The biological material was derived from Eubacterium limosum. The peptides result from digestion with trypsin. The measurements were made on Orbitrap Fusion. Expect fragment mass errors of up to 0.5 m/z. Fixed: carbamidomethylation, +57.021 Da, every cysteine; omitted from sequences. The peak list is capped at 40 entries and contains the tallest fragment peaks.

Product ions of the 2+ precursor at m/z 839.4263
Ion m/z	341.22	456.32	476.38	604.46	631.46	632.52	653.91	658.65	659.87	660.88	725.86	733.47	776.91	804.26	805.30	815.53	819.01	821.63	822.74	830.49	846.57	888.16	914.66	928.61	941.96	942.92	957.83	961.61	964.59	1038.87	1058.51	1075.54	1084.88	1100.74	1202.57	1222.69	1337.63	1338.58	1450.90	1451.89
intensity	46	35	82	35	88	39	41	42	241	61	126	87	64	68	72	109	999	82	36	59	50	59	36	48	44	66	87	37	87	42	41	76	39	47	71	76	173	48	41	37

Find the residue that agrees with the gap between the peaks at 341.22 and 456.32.
The gap equals 115.10 and corresponds to aspartate (D), which has a residue mass of 115.03.

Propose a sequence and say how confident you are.
NLLDFNDLEQSTLR [99%]

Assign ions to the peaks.
341.22: b3+
456.32: b4+
476.38: y4+
604.46: y5+
725.86: y12++
733.47: y6+
815.53: b7-NH3+
830.49: precursor-H2O++
846.57: y7+
928.61: b8-NH3+
961.61: y8+
1058.51: y9-NH3+
1075.54: y9+
1202.57: b10+
1222.69: y10+
1337.63: y11+
1338.58: y11+ isotope
1450.90: y12+
1451.89: y12+ isotope

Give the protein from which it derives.
ATP-dependent helicase/nuclease subunit A (addA, A0ABT5UPG0), residues 356 to 369.

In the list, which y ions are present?
y4, y5, y6, y7, y8, y9, y10, y11 and y12.